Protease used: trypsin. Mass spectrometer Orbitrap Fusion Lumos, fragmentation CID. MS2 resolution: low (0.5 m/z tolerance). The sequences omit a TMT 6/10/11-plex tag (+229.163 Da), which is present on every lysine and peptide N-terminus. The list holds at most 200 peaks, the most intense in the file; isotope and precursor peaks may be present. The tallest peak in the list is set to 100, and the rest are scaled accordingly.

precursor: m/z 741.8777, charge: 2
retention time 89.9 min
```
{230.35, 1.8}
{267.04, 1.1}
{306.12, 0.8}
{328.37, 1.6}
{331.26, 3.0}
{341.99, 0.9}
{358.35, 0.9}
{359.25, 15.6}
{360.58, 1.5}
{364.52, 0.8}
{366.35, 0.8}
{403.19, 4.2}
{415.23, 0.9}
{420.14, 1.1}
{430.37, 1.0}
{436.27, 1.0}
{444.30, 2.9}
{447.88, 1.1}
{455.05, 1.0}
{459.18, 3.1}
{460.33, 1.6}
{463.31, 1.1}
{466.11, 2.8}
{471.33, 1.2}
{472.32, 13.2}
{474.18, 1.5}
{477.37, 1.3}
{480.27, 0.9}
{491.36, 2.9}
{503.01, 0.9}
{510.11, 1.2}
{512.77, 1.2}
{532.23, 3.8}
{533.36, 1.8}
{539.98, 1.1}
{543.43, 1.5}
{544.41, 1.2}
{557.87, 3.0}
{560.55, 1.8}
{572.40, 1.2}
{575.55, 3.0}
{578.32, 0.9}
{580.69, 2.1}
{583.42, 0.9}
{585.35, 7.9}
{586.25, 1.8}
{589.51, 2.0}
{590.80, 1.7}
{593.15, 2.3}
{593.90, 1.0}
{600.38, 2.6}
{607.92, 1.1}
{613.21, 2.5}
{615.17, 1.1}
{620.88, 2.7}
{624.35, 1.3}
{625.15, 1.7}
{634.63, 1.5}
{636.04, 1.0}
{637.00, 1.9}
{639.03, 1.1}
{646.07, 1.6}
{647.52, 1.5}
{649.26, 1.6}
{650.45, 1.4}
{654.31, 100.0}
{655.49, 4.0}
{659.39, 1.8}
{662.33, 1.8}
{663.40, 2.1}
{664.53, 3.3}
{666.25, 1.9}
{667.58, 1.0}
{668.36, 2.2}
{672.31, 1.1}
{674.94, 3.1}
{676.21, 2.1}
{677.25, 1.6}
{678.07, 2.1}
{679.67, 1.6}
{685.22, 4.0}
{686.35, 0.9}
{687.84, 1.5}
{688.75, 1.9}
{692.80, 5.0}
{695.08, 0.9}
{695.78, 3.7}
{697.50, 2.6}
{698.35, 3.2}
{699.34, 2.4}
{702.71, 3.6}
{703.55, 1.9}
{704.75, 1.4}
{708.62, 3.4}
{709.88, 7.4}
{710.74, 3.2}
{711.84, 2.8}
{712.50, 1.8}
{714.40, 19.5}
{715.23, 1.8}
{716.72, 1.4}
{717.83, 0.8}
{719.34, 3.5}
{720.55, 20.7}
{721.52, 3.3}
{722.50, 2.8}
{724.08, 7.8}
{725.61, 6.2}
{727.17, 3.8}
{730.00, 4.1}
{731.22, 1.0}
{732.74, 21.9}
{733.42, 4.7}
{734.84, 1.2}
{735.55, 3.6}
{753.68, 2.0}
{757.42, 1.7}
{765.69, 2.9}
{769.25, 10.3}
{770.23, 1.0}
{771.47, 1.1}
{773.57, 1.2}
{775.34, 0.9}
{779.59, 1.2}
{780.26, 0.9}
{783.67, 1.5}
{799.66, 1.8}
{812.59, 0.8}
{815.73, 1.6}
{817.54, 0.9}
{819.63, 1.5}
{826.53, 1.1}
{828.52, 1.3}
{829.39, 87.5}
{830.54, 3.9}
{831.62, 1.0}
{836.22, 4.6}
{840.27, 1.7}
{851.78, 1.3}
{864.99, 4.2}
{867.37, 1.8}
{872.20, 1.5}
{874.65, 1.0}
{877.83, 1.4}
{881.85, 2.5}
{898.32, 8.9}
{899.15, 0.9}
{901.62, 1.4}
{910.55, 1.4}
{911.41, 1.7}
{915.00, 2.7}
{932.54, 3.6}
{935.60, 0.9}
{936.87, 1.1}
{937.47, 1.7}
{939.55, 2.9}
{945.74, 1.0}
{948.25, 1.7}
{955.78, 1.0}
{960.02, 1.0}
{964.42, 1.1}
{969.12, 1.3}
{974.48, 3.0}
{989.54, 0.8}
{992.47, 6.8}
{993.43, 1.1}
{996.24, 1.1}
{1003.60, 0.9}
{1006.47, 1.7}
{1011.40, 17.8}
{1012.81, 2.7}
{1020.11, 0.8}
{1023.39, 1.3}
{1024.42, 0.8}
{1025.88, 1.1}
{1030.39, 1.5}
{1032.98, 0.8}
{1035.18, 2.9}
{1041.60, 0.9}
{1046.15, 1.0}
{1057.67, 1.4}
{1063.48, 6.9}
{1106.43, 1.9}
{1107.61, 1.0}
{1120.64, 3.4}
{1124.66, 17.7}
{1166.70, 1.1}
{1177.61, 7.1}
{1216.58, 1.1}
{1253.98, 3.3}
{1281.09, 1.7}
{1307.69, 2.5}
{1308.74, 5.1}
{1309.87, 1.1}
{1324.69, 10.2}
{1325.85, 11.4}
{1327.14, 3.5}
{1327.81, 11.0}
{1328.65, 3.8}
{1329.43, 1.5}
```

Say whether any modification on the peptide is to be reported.
No reportable modification.

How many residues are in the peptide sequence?
It has 11 residues.

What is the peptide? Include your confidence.
EILEDYAGGMR
How sure: very high

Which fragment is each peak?
331.26  a1
359.25  b1
403.19  y4-NH3
444.30  a2
472.32  b2
585.35  b3
586.25  b3 iso1
654.31  y6
655.49  y6 iso1
714.40  b4
715.23  b4 iso1
732.74  precursor-H2O++
769.25  y7
770.23  y7 iso1
829.39  b5
830.54  b5 iso1
898.32  y8
899.15  y8 iso1
974.48  b6-H2O
992.47  b6
1011.40  y9
1063.48  b7
1120.64  b8
1124.66  y10
1177.61  b9
1308.74  b10
1309.87  b10 iso1

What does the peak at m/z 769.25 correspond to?
It is y7 at m/z 769.25: the last 7 residues (DYAGGMR), charge 1+.

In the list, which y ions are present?
y6, y7, y8, y9 and y10.